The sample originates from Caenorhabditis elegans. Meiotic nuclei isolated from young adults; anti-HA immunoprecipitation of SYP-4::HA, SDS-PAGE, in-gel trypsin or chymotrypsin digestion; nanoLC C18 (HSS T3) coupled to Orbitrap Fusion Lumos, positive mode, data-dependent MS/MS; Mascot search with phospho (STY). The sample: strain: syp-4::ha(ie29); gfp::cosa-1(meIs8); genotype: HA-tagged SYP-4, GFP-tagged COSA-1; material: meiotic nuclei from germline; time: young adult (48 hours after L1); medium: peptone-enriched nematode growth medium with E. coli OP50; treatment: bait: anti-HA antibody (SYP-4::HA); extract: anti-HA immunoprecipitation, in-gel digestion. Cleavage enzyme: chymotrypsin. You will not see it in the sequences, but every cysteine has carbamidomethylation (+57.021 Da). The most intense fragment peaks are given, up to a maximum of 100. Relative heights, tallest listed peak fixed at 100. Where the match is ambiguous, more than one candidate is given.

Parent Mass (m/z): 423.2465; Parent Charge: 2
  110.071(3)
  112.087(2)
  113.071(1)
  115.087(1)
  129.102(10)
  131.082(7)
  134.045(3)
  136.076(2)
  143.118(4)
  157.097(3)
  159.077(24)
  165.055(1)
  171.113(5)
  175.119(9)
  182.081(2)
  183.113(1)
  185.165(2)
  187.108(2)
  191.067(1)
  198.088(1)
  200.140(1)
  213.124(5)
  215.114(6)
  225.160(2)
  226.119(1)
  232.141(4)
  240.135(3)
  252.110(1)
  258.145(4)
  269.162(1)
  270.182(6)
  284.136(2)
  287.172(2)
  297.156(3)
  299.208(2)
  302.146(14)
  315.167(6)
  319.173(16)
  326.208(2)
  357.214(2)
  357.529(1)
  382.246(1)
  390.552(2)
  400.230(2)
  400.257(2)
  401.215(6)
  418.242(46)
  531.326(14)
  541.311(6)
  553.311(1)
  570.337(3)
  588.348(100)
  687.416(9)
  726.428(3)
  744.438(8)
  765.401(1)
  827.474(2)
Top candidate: TGVGIVSGR (99%)
Modified residues: none; Theoretical neutral mass: 844.4767 Da; Precursor error: +2.1 ppm; Intensity explained: 86%; Bond coverage: 8 of 8; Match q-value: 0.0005; Neutral mass: 844.478 Da
Identified fragments: {"y1": 175.119, "y2": 232.141, "y3": 319.173, "y4": 418.242, "y5": 531.326, "y6": 588.348, "y7": 687.416, "y8": 744.438, "b2": 159.077, "b3": 258.145, "b4": 315.167, "y2-17": 215.114, "y3-17": 302.146, "y4-18": 400.230, "y4-17": 401.215, "y6-18": 570.337, "y8-18": 726.428, "b3-18": 240.135, "b4-18": 297.156, "a2": 131.082, "a4": 287.172, "int. GV-28": 129.102, "int. GI-28": 143.118, "int. GV": 157.097, "int. GI": 171.113, "int. VS": 187.108, "int. VGI": 270.182, "int. GIVS": 357.214, "immonium R-17": 112.087}